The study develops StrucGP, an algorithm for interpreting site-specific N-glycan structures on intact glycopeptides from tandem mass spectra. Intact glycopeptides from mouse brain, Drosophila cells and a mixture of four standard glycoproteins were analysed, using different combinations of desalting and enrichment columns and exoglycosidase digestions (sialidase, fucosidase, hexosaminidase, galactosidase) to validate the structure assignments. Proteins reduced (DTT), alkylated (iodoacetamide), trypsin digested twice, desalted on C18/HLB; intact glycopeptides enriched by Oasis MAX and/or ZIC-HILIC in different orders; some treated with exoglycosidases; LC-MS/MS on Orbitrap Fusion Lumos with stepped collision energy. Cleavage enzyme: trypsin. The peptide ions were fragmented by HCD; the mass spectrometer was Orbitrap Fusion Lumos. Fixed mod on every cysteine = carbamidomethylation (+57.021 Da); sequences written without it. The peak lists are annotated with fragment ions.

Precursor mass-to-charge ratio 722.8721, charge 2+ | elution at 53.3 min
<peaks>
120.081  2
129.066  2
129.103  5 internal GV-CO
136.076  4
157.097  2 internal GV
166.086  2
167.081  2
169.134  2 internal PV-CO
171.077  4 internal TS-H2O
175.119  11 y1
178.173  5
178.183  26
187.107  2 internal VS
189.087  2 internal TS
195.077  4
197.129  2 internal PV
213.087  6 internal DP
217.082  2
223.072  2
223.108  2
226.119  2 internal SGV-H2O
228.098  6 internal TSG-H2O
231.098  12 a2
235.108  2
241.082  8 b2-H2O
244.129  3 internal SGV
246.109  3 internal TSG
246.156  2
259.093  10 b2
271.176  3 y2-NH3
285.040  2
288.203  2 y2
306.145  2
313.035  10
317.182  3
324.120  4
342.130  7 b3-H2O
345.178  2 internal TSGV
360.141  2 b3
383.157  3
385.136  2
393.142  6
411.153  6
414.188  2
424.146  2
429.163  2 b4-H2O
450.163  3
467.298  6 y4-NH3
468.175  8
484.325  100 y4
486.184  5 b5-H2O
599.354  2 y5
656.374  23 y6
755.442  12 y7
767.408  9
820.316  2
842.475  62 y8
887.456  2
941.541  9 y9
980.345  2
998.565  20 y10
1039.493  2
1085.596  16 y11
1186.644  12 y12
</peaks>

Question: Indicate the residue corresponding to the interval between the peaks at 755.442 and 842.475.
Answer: The distance between the peaks is 87.033, which fits the residue mass of serine (S), 87.032.

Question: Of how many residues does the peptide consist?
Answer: Number of residues: 14.

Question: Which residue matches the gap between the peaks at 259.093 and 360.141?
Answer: Between the peaks lies a gap of 101.048, matching threonine (T), for which the residue mass is 101.048.

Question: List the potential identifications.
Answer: EETSGVSVGDPVLR
ID confidence: 99%
Close rivals: none

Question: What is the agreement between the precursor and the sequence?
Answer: Referenced to the computed m/z of 722.8675, the error is +6.3 ppm.

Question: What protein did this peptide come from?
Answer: V-type proton ATPase catalytic subunit A (ATP6V1A, Q90647, Gallus gallus), residues 68 to 81 (not unique: other genes encoding it, 3).